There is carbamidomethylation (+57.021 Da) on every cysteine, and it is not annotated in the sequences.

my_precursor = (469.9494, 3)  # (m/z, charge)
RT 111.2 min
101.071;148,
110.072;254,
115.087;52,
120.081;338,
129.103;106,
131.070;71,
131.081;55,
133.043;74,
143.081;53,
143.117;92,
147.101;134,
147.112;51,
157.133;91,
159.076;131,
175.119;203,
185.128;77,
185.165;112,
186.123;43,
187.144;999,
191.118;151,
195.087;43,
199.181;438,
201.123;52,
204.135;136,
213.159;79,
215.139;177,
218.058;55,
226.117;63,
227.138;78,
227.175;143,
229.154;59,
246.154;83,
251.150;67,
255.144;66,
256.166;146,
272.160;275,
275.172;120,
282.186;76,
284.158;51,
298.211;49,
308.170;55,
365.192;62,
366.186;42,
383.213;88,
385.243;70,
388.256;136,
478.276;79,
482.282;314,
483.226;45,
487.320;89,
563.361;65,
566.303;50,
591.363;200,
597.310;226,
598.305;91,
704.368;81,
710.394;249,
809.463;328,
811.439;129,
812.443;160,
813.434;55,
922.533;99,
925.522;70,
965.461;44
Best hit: TLSALIVIDVHAR 0.99
Error: +1.3 ppm; Share of listed intensity explained: 42%; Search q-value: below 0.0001; From protein: Dynein axonemal heavy chain 7 (CHLRE_05g244250v5, A0A2K3DSC5); Location: 1515-1527; Order not shown by the fragments: T1-L2, S3-I6
Ion assignments: a2 = 187.144; y7 = 809.463; y4 = 482.282; LSA internal = 272.160; H immonium = 110.072; y6 = 710.394; y5 = 597.310; y1 = 175.119; b2 = 215.139; y3 = 383.213; y2 = 246.154; LSAL internal = 385.243; VHA internal = 308.170; b3-H2O = 284.158; ALI internal = 298.211; y3-NH3 = 366.186

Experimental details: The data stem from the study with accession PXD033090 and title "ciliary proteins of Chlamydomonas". Sample from Chlamydomonas reinhardtii. The sample: strain: 21gr (CC-1690, mt+); genotype: wild type; material: cilia. For digestion, trypsin was used. Instrument: Q Exactive HF; fragmentation: HCD.